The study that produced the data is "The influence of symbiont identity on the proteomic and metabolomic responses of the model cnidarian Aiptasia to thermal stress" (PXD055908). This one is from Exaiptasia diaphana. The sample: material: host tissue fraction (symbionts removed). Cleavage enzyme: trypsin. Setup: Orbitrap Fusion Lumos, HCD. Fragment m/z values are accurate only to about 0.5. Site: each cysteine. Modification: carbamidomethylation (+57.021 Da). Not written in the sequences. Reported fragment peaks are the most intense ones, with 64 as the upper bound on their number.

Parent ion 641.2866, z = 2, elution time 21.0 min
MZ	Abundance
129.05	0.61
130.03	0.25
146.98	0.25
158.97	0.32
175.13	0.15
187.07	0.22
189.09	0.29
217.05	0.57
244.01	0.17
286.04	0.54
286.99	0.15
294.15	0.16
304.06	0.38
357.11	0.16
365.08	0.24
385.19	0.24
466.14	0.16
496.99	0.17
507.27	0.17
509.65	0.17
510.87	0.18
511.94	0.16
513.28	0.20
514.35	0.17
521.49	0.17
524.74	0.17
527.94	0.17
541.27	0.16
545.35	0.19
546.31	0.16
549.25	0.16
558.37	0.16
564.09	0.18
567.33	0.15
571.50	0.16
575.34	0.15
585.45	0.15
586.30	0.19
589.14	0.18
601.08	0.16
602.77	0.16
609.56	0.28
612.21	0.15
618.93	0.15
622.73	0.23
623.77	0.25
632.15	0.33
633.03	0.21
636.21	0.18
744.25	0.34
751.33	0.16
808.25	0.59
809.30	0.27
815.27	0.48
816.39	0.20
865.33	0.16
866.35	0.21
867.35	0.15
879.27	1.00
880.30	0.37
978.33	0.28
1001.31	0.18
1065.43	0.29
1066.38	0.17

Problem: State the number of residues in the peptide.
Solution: 13 residues.

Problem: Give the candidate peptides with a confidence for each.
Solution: SESVAGDEAAAM[Oxidation]K - 99%

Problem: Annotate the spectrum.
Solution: 129.05 (y1-H2O), 146.98 (y1), 189.09 (a2), 217.05 (b2), 286.04 (b3-H2O), 294.15 (y2), 304.06 (b3), 365.08 (y3), 507.27 (y5), 632.15 (prec-H2O²⁺), 636.21 (y6), 751.33 (y7), 808.25 (y8), 809.30 (y8 13C), 879.27 (y9), 880.30 (y9 13C), 978.33 (y10), 1065.43 (y11), 1066.38 (y11 13C)

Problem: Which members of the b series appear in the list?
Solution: b2 and b3.

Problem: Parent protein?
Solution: Uncharacterized protein (A0A913XCH2), residues 1878 to 1890; it is shared, with other genes numbering 1.

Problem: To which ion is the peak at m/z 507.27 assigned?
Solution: The signal at m/z 507.27 corresponds to y5, namely the last 5 residues (AAAMK), charge 1+.